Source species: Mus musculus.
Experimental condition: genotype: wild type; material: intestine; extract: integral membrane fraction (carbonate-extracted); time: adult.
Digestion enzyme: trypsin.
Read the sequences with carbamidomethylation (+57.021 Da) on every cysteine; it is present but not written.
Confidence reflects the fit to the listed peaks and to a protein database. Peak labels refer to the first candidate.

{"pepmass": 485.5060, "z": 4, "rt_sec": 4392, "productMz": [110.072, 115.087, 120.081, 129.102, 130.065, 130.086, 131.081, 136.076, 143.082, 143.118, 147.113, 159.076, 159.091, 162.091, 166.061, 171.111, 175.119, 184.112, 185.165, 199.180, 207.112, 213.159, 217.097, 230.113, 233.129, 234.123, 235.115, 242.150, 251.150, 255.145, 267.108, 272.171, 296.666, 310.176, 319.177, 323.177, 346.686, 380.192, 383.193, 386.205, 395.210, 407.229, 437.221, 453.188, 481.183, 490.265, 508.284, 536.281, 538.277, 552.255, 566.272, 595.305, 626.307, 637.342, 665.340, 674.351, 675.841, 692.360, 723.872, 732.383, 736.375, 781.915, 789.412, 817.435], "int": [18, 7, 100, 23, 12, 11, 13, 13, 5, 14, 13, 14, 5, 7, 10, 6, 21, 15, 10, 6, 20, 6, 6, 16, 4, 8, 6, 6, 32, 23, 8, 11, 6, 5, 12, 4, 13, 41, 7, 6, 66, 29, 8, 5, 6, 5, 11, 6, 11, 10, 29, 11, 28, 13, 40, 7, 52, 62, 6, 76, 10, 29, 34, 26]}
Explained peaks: 120.081 imm F, 136.076 imm Y, 175.119 y1, 207.112 a2, 217.097 b2-H2O, 230.113 int. SAA, 242.150 int. AAV, 386.205 int. EQK, 626.307 y9++, 675.841 y10++, 723.872 y11-NH3++, 732.383 y11++, 781.915 y12++, 817.435 y13++
Possible sequences:
* FSAAVLVYRDQEEQKR - good, 90%
Mods: none
Formula: C85H135N25O27
Mass error: -0.5 ppm
Explained intensity: 35%
Backbone bonds with an ion: 6 of 15
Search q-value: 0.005
Neutral mass: 1937.995 Da
Another precursor seems to contribute: IHEWVPPSTPYK [z=3] - 147.113 y1, 251.150 b2, 310.176 y2, 380.192 b3, 407.229 y3, 566.272 b4, 595.305 y5, 665.340 b5, 692.360 y6, 789.412 y7